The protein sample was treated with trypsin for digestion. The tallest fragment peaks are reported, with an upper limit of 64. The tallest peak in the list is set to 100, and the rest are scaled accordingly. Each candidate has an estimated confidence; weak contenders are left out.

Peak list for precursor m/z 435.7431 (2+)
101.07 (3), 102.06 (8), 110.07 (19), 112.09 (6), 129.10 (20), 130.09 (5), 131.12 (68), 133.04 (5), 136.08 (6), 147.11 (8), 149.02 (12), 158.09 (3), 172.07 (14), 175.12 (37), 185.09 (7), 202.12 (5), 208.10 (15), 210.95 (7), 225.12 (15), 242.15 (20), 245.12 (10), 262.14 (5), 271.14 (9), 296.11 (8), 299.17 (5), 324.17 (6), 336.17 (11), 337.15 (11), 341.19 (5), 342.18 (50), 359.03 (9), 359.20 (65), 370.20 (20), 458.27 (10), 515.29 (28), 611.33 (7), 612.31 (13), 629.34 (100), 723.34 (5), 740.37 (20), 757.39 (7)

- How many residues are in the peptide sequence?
  A total of 8 residues.

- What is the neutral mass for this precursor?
  869.472 Da, the result of (m/z minus 1.00728) times 2.

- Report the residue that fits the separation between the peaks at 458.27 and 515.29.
  A residue mass of 57.02, that of glycine (G), matches the observed gap of 57.02.

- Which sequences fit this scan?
  LQNGVPSR [0.99]

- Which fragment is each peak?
  y1	175.12
y3	359.20
y4	458.27
y5	515.29
y6	629.34
y7	757.39
b2	242.15
y1-NH3	158.09
y2-NH3	245.12
y3-H2O	341.19
y3-NH3	342.18
y6-H2O	611.33
y6-NH3	612.31
y7-NH3	740.37
y7-H2O++	370.20
b2-NH3	225.12
int(NG)	172.07
int(PS)	185.09
int(NGV)	271.14
immonium Q	101.07
immonium R-NH3	112.09

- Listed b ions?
  b2.